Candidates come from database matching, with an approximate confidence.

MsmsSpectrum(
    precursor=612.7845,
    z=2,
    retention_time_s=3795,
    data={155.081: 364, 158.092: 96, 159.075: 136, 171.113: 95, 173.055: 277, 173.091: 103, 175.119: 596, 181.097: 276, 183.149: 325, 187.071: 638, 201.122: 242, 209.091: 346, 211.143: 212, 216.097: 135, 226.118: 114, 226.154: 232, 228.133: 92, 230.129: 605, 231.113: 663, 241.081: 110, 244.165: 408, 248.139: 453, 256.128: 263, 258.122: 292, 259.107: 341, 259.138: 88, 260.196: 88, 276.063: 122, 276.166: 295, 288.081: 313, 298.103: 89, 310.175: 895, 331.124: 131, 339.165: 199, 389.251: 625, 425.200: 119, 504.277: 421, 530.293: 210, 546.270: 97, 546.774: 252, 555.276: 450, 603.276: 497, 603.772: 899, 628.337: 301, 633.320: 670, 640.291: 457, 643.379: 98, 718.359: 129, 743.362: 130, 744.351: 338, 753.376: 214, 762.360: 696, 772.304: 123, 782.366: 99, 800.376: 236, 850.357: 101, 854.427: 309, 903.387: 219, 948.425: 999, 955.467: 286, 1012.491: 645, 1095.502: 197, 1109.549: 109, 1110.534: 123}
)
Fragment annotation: y1-NH3 (158.09); y1 (175.12); a2 (248.14); b2-H2O (258.12); b2-NH3 (259.11); y2-NH3 (259.14); y2 (276.17); y3 (389.25); y4 (504.28); prec-H2O 2+ (603.28); prec-NH3 2+ (603.77); y5 (633.32); y6-H2O (744.35); y6 (762.36); y8 (948.43); y9 (1095.50)
Peptide: QFGEEEDLTR picked at isotope +1
Posterior probability: 0.90
Monoisotopic mass: 1222.5466 Da
Explained intensity: 38%
Precursor neutral mass: 1223.554 Da (M+1 peak)
Order not fixed by the main ion series: G3-E4
Probable second peptide in the scan: LPGTTISQDYK (2+, m/z 611.82): b2 (211.14); y2 (310.18); y3 (425.20); y5 (640.29); y6 (753.38); y7 (854.43); y8 (955.47); y9 (1012.49); y10 (1109.55)

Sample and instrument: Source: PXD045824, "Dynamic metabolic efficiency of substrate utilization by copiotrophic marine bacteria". The study covers Alteromonas macleodii and Ruegeria pomeroyi DSS-3. Sample details: strain: DSS-3; material: cells; medium: acetate. Cleaved with trypsin. Run on Orbitrap Fusion.